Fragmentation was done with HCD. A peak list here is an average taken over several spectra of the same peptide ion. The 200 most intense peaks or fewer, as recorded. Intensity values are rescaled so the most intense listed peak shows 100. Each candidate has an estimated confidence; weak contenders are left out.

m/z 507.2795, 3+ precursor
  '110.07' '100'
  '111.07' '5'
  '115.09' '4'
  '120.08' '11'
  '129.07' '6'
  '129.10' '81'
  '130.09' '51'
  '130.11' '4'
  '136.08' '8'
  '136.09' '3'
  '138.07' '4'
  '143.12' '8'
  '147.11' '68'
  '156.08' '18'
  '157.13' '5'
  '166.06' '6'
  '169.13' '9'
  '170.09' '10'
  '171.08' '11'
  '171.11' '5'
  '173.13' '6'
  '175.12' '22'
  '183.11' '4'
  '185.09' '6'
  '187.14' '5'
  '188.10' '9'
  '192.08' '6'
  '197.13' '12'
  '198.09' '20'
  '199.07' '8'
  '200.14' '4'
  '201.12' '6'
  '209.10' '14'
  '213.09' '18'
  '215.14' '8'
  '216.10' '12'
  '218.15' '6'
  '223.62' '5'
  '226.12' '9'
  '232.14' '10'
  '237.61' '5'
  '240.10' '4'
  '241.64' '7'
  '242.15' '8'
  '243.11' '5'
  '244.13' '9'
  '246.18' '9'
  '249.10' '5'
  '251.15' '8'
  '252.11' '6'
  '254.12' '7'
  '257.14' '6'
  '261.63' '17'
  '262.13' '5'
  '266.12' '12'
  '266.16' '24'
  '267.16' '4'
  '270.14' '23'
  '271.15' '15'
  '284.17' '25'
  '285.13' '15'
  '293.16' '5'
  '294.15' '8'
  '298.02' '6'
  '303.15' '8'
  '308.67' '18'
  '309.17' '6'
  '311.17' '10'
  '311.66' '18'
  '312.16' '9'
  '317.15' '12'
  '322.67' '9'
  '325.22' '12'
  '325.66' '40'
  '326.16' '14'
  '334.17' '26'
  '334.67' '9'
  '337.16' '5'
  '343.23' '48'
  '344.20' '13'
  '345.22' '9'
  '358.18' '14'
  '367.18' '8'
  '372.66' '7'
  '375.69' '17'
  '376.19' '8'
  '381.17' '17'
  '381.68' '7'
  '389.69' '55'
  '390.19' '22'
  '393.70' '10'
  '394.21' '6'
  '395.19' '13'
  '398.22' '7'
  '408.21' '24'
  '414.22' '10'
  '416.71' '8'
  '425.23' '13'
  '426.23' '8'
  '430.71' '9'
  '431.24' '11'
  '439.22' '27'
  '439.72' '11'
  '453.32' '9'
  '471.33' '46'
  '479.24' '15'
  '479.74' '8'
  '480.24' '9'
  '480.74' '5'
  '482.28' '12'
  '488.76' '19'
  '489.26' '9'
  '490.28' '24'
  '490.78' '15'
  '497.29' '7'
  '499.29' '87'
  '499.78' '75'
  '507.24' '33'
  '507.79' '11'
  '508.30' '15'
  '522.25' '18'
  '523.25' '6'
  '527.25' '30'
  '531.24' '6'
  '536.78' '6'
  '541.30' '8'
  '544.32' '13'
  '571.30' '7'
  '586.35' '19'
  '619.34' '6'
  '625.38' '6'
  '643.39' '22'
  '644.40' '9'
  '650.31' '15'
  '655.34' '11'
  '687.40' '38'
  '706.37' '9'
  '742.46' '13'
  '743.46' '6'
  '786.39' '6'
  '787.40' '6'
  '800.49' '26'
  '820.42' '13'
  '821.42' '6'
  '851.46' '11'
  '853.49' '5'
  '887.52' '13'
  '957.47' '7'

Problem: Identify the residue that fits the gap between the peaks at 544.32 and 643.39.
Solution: The gap amounts to 99.07; the matching residue is valine (V) at residue mass 99.07.

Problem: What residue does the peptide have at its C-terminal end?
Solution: K (lysine).

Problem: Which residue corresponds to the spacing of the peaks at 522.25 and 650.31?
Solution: The difference is 128.06, which corresponds to glutamine (Q), residue mass 128.06.

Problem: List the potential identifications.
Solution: NRHNQQVVLFHK
Conf.: confident, 99%

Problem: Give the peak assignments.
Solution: 110.07 = imm H, 111.07 = imm H isotope, 120.08 = imm F, 129.10 = y1-H2O, 130.09 = y1-NH3, 130.11 = y1-H2O isotope, 147.11 = y1, 254.12 = b2-NH3, 261.63 = b4 2+, 262.13 = b4 2+ isotope, 266.16 = y2-H2O, 267.16 = y2-H2O isotope, 271.15 = b2, 284.17 = y2, 317.15 = b5-NH3 2+, 325.66 = b5 2+, 326.16 = b5 2+ isotope, 381.17 = b6-NH3 2+, 381.68 = b6-NH3 2+ isotope, 389.69 = b6 2+, 390.19 = b6 2+ isotope, 398.22 = LFH internal, 408.21 = b3, 430.71 = b7-NH3 2+, 431.24 = y3, 439.22 = b7 2+, 439.72 = b7 2+ isotope, 488.76 = b8 2+, 489.26 = b8 2+ isotope, 497.29 = VLFH internal, 522.25 = b4, 523.25 = b4 isotope, 536.78 = b9-NH3 2+, 544.32 = y4, 643.39 = y5, 644.40 = y5 isotope, 650.31 = b5, 742.46 = y6, 743.46 = y6 isotope, 853.49 = y7-NH3

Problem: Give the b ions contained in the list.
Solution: b2, b3, b4, b5, b6, b7 and b8.

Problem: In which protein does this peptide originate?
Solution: Dual-action ribosomal maturation protein DarP (darP, P0A8X0), residues 106 to 117.